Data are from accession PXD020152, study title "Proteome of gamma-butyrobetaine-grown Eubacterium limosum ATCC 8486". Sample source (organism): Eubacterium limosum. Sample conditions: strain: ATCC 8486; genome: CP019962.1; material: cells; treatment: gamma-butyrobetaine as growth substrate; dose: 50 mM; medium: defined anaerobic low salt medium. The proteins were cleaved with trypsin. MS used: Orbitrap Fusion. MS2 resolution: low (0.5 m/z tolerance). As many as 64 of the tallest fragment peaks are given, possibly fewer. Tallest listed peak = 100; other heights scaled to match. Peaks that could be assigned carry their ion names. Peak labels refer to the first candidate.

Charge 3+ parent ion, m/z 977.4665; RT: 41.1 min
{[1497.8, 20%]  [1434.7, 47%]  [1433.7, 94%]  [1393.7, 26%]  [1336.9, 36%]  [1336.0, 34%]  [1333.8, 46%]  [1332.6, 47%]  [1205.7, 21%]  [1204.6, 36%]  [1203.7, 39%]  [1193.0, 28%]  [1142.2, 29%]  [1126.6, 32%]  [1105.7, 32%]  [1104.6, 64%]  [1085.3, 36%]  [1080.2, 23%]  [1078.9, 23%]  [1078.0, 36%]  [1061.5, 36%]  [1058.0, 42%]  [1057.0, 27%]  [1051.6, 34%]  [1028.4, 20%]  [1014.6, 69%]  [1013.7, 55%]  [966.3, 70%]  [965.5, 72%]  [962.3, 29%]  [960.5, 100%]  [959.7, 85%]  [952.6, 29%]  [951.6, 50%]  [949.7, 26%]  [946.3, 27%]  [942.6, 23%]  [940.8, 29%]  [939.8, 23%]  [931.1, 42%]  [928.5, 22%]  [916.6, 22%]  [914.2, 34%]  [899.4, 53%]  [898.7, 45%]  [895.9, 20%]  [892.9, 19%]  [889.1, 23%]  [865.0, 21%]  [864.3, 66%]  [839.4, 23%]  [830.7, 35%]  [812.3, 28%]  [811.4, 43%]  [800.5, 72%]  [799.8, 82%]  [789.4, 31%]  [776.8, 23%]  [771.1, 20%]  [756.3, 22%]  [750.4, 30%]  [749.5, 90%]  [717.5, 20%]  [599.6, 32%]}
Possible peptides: not identified
Precursor neutral mass: 2929.378 Da